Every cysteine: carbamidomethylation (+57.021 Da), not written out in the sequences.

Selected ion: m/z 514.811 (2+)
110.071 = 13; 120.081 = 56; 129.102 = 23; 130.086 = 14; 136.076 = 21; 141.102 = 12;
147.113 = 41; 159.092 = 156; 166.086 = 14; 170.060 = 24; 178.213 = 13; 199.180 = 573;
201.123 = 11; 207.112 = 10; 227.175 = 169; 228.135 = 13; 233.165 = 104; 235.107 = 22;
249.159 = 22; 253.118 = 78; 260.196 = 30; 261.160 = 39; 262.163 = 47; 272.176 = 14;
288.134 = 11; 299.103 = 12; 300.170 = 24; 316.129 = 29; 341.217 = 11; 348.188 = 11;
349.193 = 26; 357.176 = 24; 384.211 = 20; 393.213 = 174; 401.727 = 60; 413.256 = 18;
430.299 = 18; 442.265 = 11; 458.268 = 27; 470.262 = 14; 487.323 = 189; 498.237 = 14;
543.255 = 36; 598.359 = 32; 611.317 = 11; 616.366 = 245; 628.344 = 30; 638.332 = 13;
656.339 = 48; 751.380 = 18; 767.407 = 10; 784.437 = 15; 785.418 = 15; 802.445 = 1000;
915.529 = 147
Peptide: LLWEGGLIK
Reliability: secure
Mods: none | Chemical formula: C50H81N11O12 | Intensity explained: 82% | Cleavages seen: 8 of 8 | Observed mass: 1027.607 Da | Stretches of unproven order: none
Explained peaks:
| m/z | ion |
|---|---|
| 147.113 | y1 |
| 260.196 | y2 |
| 430.299 | y4 |
| 487.323 | y5 |
| 616.366 | y6 |
| 802.445 | y7 |
| 401.727 | y7++ |
| 915.529 | y8 |
| 458.268 | y8++ |
| 227.175 | b2 |
| 413.256 | b3 |
| 656.339 | b6 |
| 129.102 | y1-H2O |
| 130.086 | y1-NH3 |
| 598.359 | y6-H2O |
| 300.170 | y6-NH3++ |
| 784.437 | y7-H2O |
| 785.418 | y7-NH3 |
| 393.213 | y7-NH3++ |
| 638.332 | b6-H2O |
| 199.180 | a2 |
| 628.344 | a6 |
| 228.135 | internal GGL |
| 288.134 | internal WE-CO |
| 316.129 | internal WE |
| 341.217 | internal GGLI |
| 357.176 | internal EGGL |
| 159.092 | imm W |

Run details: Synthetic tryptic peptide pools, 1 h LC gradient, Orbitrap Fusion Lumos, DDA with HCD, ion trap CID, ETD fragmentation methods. Recorded for this sample: run type: standard; material: synthetic tryptic peptide pool. These are HCD spectra. The sample consists of synthetic peptides.